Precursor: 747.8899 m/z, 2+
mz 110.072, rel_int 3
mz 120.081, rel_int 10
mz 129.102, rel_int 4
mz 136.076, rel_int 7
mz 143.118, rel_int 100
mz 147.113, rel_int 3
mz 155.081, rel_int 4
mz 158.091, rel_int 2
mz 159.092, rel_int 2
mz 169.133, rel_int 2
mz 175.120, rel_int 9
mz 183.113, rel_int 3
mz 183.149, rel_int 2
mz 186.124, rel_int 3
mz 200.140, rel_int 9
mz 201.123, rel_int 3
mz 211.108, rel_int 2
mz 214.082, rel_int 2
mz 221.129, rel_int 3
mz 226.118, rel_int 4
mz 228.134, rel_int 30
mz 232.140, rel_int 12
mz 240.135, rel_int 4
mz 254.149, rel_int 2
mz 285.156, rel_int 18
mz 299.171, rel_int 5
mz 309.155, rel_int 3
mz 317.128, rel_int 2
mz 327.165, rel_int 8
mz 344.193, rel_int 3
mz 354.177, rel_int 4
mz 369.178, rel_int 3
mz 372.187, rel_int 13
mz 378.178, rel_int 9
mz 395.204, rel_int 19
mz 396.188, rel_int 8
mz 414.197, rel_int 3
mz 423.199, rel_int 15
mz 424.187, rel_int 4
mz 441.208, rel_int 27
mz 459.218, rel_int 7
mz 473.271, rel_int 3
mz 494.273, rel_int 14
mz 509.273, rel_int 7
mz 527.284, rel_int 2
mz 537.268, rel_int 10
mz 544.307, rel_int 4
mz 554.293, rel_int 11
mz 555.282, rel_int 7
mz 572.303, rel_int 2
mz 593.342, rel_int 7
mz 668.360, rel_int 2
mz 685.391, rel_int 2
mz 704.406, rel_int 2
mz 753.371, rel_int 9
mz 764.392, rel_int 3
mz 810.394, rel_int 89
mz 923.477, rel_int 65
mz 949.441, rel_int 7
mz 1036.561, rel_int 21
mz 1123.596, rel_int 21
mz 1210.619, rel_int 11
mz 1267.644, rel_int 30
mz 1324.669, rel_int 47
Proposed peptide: [Carbamidomethyl]-LGGSSLLGC[Carbamidomethyl]VVYGR
Probability correct: 0.80
Observed mass: 1493.765 Da
Annotation: Y immonium at 136.076 | a(1) at 143.118 | y(1)-NH3 at 158.091 | y(1) at 175.120 | int. SL-H2O at 183.113 | a(2) at 200.140 | int. SL at 201.123 | b(2) at 228.134 | y(2) at 232.140 | b(3) at 285.156 | int. GC[Carbamidomethyl]V at 317.128 | a(4) at 344.193 | b(4)-H2O at 354.177 | b(4) at 372.187 | y(3)-NH3 at 378.178 | y(3) at 395.204 | b(5)-H2O at 441.208 | b(5) at 459.218 | y(4) at 494.273 | a(6) at 544.307 | b(6)-H2O at 554.293 | b(6) at 572.303 | y(5) at 593.342 | b(7) at 685.391 | y(6) at 753.371 | y(7) at 810.394 | y(8) at 923.477 | y(9) at 1036.561 | y(10) at 1123.596 | y(11) at 1210.619 | y(12) at 1267.644 | y(13) at 1324.669

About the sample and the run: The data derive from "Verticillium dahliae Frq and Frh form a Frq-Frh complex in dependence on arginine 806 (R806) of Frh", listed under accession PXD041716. The specimen is from Verticillium dahliae JR2. Digestion of the proteins employed trypsin. MS instrument: Q Exactive HF. Fragment m/z values are singly charged equivalents where a charge could be assigned, and as recorded otherwise.